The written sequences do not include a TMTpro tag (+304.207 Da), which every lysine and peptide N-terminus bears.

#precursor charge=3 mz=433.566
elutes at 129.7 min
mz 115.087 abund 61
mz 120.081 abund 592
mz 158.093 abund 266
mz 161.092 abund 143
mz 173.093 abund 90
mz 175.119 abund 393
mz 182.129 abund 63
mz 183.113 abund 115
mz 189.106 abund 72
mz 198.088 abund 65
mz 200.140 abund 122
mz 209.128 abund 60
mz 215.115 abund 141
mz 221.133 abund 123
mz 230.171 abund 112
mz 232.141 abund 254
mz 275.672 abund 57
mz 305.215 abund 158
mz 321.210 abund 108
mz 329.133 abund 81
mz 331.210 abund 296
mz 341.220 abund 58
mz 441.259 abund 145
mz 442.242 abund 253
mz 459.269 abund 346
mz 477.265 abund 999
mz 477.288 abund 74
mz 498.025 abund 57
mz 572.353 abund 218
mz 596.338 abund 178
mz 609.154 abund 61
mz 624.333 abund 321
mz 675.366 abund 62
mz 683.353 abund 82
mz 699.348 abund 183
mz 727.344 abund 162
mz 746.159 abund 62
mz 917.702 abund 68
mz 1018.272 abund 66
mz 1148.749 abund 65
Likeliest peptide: GDFCIQVGR - 99%
Modified residues: only the fixed ones
Chemical formula: C50[13C]7H92N14[15N]2O16S
Monoisotopic mass: 1297.6773 Da
Share of listed intensity explained: 74%
Stretches of unproven order: G1-D2
Assigned peaks: F immonium = 120.081; y1-NH3 = 158.093; y1 = 175.119; y2-NH3 = 215.115; y2 = 232.141; tag ion = 305.215; y3 = 331.210; IQV internal = 341.220; y4-H2O = 441.259; y4-NH3 = 442.242; y4 = 459.269; b2 = 477.265; y5 = 572.353; a3 = 596.338; b3 = 624.333; y6 = 675.366; a4 = 699.348; b4 = 727.344

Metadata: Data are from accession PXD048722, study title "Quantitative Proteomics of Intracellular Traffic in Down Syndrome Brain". The sample was prepared from Mus musculus. Sample conditions: strain: Ts65Dn x B6C3F1 offspring; material: cerebral cortex synaptic fraction; extract: Triton-insoluble synaptic fraction. Enzyme: trypsin. Instrument of acquisition: Orbitrap Fusion.